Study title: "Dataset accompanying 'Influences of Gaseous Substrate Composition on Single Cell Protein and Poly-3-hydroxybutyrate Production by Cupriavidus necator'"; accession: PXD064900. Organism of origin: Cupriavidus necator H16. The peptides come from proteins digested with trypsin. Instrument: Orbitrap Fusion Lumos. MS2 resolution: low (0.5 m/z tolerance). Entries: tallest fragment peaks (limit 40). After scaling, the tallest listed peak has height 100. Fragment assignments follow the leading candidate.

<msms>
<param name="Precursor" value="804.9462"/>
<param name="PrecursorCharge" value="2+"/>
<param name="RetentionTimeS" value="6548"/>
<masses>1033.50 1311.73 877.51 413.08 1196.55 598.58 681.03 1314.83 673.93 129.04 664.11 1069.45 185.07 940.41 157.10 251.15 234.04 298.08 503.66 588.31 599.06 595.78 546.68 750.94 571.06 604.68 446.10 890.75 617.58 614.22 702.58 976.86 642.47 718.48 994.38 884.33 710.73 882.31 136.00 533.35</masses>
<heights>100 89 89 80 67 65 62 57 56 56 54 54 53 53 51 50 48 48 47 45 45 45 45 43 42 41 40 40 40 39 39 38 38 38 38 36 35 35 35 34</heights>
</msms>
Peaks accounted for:
  234.04 y2 +SK
  1033.50 y10
  1196.55 y11 +Y
  1311.73 y12 +D
  185.07 b2 +AL
  298.08 b3 +I
  413.08 b4 +D
  129.04 y1-H2O
  157.10 a2
  136.00 Imm-Y
Plausible peptides: {"ALIDYDATLKSALSK": 0.90}
PTMs: none
Molecular formula: C72H121N17O24
Calculated monoisotopic mass: 1607.8770 Da
Intensity explained: 31%
Backbone bonds with an ion: 5 of 14
Species: Cupriavidus necator
Neutral mass: 1607.878 Da
Residues the ladder does not order: A1-L2, D6-L13, S14-K15